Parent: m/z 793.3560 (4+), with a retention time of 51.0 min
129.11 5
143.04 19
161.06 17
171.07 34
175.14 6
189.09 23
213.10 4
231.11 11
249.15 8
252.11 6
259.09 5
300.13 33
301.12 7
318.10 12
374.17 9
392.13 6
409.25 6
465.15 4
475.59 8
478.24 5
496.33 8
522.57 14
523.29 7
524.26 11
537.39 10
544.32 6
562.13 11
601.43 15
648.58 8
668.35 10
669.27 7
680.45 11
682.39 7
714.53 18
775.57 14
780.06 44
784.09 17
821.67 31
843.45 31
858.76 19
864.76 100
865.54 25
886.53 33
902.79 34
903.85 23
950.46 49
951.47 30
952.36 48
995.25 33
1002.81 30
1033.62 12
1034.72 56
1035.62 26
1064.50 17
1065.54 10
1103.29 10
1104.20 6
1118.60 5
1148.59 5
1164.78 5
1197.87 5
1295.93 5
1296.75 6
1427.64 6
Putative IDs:
1) STEFDPTTSHPVVVDMPEHNPGQMGGTM(+15.99)R, medium, 75%
2) STEFDPTTSHPVVVDMPEHNPGQM(+15.99)GGTMR, very low, 25%
The site of the modification is ambiguous.
Protein match: CTP synthase 1 (CTPS1, P17812); Location: 421-449; Precursor neutral mass: 3169.395 Da
Matched peaks (top candidate):
129.11 5 ?
143.04 19 ?
161.06 17 a2
171.07 34 b2-H2O
175.14 6 y1
189.09 23 b2
213.10 4 ?
231.11 11 ?
249.15 8 ?
252.11 6 ?
259.09 5 ?
300.13 33 b3-H2O
301.12 7 ?
318.10 12 b3
374.17 9 ?
392.13 6 ?
409.25 6 ?
465.15 4 b4
475.59 8 ?
478.24 5 ?
496.33 8 ?
522.57 14 ?
523.29 7 ?
524.26 11 ?
537.39 10 y5
544.32 6 ?
562.13 11 b5-H2O
601.43 15 ?
648.58 8 ?
668.35 10 y6
669.27 7 ?
680.45 11 ?
682.39 7 ?
714.53 18 y13^2
775.57 14 ?
780.06 44 y14^2
784.09 17 ?
821.67 31 ?
843.45 31 ?
858.76 19 ?
864.76 100 y24^3
865.54 25 ?
886.53 33 ?
902.79 34 y25^3
903.85 23 ?
950.46 49 y9
951.47 30 y9 iso1
952.36 48 ?
995.25 33 y27^3
1002.81 30 ?
1033.62 12 ?
1034.72 56 y19^2
1035.62 26 ?
1064.50 17 y10
1065.54 10 y10 iso1
1103.29 10 y20^2
1104.20 6 ?
1118.60 5 ?
1148.59 5 ?
1164.78 5 ?
1197.87 5 ?
1295.93 5 y24^2
1296.75 6 ?
1427.64 6 y13

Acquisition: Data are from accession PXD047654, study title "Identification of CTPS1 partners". Sample from Homo sapiens. The sample: strain: HEK293T; material: cells; extract: GFP-Trap immunoprecipitate, on-bead tryptic digest. Proteolytic enzyme: trypsin. Run on Orbitrap Fusion, fragmented with HCD. The fragment scans are low resolution (about ±0.5 m/z).